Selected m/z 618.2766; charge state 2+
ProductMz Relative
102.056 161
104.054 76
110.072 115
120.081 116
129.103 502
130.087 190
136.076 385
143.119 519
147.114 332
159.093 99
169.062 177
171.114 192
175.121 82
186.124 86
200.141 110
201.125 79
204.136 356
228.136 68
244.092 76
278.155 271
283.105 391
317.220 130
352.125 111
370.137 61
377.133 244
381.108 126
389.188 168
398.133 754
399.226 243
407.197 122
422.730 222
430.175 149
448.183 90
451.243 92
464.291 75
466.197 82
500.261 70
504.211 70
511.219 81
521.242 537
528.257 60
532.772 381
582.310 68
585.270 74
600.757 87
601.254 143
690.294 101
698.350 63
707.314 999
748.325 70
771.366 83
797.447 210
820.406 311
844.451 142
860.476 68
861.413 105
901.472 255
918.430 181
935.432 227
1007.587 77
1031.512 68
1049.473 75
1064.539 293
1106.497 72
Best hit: EGNDLWNEMK
How sure: 99%
Modifications: none; Molecular formula: C52H78N14O19S; Theoretical neutral mass: 1234.5288 Da; Intensity explained: 49%; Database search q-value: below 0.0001; Species: Acididesulfobacillus acetoxydans; Order taken from the database: none
Identified fragments: 707.314 = y5, 398.133 = b4-18, 521.242 = y4, 129.103 = y1-18, 283.105 = b3-18, 147.114 = y1, 820.406 = y6, 278.155 = y2, 935.432 = y7, 130.087 = y1-17, 169.062 = b2-18, 389.188 = y3-18, 102.056 = a1, 430.175 = int(WNE), 407.197 = y3, 690.294 = y5-17, 159.093 = imm W, 511.219 = b5-18, 244.092 = int(NE), 104.054 = imm M, 1049.473 = y8, 1106.497 = y9, 504.211 = y4-17
Further peaks fit a co-eluting peptide: AVYGHGWFLGK (2+, m/z 617.83): 171.114 = b2, 204.136 = y2, 317.220 = y3, 464.291 = y4, 528.257 = b5, 844.451 = y7, 901.472 = y8, 918.430 = b8, 1031.512 = b9, 1064.539 = y9

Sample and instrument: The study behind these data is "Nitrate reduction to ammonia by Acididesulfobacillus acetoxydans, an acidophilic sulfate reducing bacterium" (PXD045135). The sample originates from Acididesulfobacillus acetoxydans. The sample: strain: DSM 29876; material: cells; medium: anoxic basal medium with glycerol and yeast extract; time: mid-exponential phase; treatment: sulfate as electron acceptor (20 mM sulfate). Protein digestion was performed with trypsin. MS/MS on Orbitrap Exploris 480, fragmentation by HCD.